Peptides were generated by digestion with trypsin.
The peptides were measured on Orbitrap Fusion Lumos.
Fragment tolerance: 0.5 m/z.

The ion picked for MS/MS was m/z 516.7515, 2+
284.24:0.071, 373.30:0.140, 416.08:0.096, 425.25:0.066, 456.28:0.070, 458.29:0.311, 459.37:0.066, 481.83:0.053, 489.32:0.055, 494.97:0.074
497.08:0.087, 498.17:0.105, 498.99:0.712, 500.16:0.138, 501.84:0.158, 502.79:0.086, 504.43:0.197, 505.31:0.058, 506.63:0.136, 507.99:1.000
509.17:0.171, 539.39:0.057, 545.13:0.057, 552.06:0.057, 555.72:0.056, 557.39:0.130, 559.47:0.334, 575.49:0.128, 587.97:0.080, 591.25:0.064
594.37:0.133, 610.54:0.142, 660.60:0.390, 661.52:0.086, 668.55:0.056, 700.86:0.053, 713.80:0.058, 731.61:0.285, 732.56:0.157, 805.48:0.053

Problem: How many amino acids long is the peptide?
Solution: 10 residues in total.

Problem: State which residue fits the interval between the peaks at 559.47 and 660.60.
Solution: The step is 101.13; threonine (T) has residue mass 101.05 and matches it.

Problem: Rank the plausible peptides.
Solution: DSVATTPEGR
Confidence: very strong
Other contenders: -

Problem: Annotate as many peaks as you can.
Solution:
284.24  b3-H2O
373.30  b4
416.08  y8²⁺
456.28  b5-H2O
458.29  y4
507.99  prec-H2O²⁺
557.39  b6-H2O
559.47  y5
575.49  b6
660.60  y6
661.52  y6+i
731.61  y7
732.56  y7+i

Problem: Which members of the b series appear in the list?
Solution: b4 and b6.

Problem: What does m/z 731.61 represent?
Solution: The ion y7 gives the peak at m/z 731.61; it corresponds to the last 7 residues (ATTPEGR), charge 1+.

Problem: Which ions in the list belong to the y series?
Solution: y4, y5, y6, y7 and y8.